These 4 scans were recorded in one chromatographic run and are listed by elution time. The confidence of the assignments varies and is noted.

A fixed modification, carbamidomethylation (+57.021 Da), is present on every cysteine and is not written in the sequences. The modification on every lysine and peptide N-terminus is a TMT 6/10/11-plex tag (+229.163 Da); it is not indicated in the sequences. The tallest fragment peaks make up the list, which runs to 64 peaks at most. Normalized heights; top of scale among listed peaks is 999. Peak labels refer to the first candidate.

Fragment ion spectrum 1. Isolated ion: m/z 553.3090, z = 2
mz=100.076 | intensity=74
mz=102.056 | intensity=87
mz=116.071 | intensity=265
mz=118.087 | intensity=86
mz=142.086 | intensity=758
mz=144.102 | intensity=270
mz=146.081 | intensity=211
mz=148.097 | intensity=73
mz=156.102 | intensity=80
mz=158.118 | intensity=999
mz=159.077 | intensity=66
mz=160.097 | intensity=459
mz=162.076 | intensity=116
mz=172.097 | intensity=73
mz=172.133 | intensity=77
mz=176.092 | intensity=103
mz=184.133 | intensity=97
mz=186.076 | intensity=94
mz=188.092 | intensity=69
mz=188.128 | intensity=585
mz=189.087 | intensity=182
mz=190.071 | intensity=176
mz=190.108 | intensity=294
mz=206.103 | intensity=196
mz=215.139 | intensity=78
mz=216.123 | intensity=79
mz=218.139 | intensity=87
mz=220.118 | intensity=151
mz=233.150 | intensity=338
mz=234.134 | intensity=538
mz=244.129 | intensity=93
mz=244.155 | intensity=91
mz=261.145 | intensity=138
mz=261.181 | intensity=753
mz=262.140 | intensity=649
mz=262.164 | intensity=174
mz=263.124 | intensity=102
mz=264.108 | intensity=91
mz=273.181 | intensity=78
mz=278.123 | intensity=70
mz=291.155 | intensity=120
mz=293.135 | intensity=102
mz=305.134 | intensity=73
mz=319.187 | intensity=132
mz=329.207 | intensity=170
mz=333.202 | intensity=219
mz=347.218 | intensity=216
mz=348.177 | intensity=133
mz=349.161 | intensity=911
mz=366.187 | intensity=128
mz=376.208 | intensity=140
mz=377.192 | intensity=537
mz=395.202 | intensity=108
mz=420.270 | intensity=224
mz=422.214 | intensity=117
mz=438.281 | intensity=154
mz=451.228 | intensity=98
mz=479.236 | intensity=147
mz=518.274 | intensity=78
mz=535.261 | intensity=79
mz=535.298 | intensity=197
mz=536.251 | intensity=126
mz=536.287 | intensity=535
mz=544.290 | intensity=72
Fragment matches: none made
Rank 1: none found

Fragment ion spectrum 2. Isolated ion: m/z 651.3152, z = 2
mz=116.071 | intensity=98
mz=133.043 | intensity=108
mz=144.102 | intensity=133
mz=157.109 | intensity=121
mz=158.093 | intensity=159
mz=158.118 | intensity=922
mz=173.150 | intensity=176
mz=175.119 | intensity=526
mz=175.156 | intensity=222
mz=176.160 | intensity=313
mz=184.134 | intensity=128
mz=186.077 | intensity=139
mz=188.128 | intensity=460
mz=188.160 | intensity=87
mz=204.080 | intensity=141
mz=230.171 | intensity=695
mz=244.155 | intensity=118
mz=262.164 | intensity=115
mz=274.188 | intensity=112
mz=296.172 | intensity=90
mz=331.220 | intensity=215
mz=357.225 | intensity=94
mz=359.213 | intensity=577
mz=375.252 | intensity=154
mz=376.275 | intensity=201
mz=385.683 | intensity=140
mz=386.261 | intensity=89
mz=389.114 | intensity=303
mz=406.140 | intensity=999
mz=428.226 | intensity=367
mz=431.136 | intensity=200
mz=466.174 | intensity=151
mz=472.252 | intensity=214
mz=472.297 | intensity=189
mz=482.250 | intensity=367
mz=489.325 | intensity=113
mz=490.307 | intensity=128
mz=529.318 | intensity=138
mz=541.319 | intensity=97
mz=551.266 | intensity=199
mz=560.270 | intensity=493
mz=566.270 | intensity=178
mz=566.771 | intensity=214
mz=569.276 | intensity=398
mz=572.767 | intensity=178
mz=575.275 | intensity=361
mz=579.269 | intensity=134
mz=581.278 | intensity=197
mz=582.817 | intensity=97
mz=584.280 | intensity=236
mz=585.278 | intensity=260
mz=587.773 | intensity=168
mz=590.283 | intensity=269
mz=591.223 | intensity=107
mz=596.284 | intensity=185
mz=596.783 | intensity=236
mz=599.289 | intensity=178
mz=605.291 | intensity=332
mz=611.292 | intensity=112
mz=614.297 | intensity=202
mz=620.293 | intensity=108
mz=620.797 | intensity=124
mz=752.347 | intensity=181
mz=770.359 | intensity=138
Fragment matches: none made
Rank 1: no confident match

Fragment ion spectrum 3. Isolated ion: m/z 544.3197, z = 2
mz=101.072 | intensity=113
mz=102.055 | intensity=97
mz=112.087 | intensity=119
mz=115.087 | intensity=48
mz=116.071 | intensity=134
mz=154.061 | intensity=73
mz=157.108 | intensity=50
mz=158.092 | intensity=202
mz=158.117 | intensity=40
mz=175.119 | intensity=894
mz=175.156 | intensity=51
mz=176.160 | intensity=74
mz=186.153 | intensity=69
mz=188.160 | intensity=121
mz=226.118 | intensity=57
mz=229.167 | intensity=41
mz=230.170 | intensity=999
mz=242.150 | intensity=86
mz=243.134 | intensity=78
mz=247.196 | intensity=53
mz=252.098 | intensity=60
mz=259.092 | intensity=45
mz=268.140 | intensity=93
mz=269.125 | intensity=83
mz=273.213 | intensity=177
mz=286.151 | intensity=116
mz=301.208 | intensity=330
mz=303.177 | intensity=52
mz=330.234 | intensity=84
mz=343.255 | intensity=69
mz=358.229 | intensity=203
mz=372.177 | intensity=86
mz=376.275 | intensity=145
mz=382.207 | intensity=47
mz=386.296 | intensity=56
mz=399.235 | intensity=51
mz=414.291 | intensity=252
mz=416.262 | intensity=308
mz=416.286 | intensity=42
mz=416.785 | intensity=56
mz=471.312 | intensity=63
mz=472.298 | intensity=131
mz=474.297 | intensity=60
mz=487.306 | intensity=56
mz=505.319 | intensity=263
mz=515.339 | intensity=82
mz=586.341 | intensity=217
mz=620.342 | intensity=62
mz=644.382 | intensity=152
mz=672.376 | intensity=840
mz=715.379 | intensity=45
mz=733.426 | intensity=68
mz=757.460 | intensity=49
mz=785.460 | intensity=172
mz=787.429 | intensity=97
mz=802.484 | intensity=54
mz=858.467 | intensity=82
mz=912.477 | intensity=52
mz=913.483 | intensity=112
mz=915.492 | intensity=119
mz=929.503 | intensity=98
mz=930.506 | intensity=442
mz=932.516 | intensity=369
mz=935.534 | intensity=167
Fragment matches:
intact tag: 230.17
y1: 175.12
b4: 672.38
b1: 301.21
y3: 416.26
b2: 414.29
y1-17: 158.09
a1: 273.21
b5: 785.46
a4: 644.38
Imm-R-17: 112.09
y2-17: 286.15
Imm-Q: 101.07
Imm-E: 102.06
y6: 787.43
int. LEE: 372.18
a3: 515.34
a2: 386.30
y2: 303.18
y3-17: 399.24
y1-18: 157.11
a5: 757.46
Rank 1: ALEELQR
How sure: 60%
Other possibilities: n/a

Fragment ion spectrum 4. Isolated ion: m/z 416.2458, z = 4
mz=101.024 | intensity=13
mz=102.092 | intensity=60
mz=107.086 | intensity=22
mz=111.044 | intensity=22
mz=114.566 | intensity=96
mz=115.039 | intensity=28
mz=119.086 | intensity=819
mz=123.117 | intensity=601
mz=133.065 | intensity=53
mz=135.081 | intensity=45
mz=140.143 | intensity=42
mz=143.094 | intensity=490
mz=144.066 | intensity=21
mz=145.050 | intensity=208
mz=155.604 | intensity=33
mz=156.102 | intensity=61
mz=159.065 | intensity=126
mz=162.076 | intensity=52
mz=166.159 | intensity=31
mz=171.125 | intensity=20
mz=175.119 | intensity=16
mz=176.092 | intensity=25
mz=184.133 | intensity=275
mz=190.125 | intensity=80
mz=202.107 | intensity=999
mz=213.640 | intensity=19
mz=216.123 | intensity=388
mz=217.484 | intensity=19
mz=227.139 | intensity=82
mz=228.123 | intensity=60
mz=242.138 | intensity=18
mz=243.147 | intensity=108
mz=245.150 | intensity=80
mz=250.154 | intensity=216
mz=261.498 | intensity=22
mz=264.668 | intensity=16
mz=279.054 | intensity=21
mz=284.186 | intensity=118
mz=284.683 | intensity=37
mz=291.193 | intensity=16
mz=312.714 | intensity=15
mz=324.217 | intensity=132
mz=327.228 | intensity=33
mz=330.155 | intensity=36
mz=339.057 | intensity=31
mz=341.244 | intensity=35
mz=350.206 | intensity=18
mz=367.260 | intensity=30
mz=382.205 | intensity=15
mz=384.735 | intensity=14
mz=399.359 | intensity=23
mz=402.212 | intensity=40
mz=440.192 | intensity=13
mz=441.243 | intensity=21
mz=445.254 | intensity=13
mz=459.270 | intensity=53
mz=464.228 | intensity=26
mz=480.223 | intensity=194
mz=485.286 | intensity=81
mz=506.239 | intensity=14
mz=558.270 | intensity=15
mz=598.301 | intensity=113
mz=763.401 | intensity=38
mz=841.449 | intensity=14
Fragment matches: none made
Rank 1: unassigned

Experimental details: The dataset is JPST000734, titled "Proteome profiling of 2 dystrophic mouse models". Material from Mus musculus was analysed. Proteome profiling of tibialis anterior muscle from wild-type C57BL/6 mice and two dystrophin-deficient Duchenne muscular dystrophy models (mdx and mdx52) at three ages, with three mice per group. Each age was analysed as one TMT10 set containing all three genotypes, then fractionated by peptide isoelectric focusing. Proteolysis: trypsin. Instrument: Q Exactive; fragmentation: HCD.